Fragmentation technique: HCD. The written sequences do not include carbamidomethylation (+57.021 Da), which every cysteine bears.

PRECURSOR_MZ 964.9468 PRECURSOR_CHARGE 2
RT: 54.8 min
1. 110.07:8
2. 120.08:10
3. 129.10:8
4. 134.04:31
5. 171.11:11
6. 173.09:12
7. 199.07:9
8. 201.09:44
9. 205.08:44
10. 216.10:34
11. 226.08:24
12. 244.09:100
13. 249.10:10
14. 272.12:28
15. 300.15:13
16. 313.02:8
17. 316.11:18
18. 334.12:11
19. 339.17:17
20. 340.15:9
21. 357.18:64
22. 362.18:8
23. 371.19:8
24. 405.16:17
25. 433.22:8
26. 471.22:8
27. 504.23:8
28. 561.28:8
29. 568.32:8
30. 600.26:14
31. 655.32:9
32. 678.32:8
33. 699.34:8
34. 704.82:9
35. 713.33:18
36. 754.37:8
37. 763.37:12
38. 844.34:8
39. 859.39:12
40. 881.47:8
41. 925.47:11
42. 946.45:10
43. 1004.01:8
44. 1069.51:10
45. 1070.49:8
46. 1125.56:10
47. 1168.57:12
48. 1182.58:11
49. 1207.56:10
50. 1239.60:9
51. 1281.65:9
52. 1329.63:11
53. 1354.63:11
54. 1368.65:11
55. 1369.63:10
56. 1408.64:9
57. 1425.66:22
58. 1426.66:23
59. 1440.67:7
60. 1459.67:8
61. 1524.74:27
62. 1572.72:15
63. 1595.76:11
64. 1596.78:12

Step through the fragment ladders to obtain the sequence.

With m/z 964.9468 and charge 2+, the precursor has a neutral mass of 1927.879 Da.

y series, C-terminal residue first, counted from water plus a proton (19.018):
y1 134.04: +115.02 = D
y2 205.08: +71.04 = A
y3 334.12: +129.04 = E
y4 405.16: +71.04 = A
y5 504.23: +99.07 = V
y(n) 859.39: +355.16 = a gap that this step does not resolve
y(n) 1329.63: +470.24 = a gap that this step does not resolve
y(n) 1572.72: +243.09 = a gap consistent with D + Q, or E + N, or G + W
The whole peptide (MH+) lies 356.17 above the last y ion, matching a gap that this step does not resolve

b-ion ladder, read starting at the N-terminus, from a single proton (1.007):
b2 244.09: +243.08 = a gap consistent with D + Q, or E + N, or G + W
b3 357.18: +113.09 = L/I
b4 471.22: +114.04 = N
b5 600.26: +129.04 = E
b7 844.34: +244.08 = a gap consistent with D + E, or M(+15.99) + P
b9 1070.49: +226.15 = a gap consistent with L/I + L/I
b10 1207.56: +137.07 = H
b11 1354.63: +147.07 = F
b12 1425.66: +71.03 = A
b13 1524.74: +99.08 = V

Combined: [243.08 Da]LNE[244.08 Da][226.15 Da]HFAVAEAD. These steps give only the mass of each gap. L = Leu or Ile.

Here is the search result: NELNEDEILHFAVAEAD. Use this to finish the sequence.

243.08 Da is NE, whose residues add up to 243.086.
244.08 Da is DE, whose residues add up to 244.070.
226.15 Da is IL, whose residues add up to 226.168.
Its calculated mass is 1927.880 Da, and the precursor gives 1927.879.

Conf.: confident, 99%
Assigned peaks:
b2: 244.09
b3: 357.18
internal AE: 201.09
y2: 205.08
a2: 216.10
y1: 134.04
internal AEA: 272.12
b13: 1524.74
b2-H2O: 226.08
b12 iso1: 1426.66
b12: 1425.66
b12++: 713.33
y3-H2O: 316.11
b3-H2O: 339.17
y4: 405.16
y14: 1572.72
b5: 600.26
internal VAE: 300.15
y8: 859.39
internal AE-CO: 173.09
b11: 1354.63
y12: 1329.63
b14: 1595.76
internal AV: 171.11
y3: 334.12
b10: 1207.56
immonium F: 120.08
b12-NH3++: 704.82
b3-NH3: 340.15
b12-NH3: 1408.64
b4: 471.22
internal AVAE: 371.19
b7: 844.34
immonium H: 110.07
y5: 504.23
b9: 1070.49
y13-H2O: 1440.67